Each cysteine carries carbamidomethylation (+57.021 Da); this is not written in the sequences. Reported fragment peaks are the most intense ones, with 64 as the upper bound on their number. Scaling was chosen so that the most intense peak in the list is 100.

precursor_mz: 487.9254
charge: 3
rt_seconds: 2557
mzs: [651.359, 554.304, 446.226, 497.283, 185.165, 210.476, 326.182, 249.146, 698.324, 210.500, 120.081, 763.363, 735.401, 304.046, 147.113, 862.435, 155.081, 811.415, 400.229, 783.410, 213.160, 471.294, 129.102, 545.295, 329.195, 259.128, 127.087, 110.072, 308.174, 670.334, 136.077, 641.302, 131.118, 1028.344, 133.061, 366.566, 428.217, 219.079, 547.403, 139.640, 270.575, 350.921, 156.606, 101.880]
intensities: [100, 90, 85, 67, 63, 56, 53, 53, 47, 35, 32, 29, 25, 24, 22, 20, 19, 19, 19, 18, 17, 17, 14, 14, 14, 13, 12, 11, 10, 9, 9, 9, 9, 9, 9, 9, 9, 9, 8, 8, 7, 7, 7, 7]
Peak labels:
  651.359 y7
  554.304 y6
  497.283 y5
  326.182 y7++
  249.146 y5++
  698.324 b7
  120.081 Imm-F
  155.081 internal PG
  811.415 b8
  400.229 y4
  783.410 a8
  329.195 y3
  127.087 internal PG-CO
  110.072 Imm-H
  308.174 b3
  670.334 a7
  641.302 b6
Interpretation: GLHGEFGLPGPAGPR (very strong, 99%)
Monoisotopic mass: 1460.7524 Da
Share of listed intensity explained: 52%
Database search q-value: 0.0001
Observed mass: 1460.754 Da
Order not fixed by the main ion series: G1-H3, G4-F6, G13-R15

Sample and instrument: Enzyme used for proteolysis: trypsin. Data were collected on Q Exactive HF.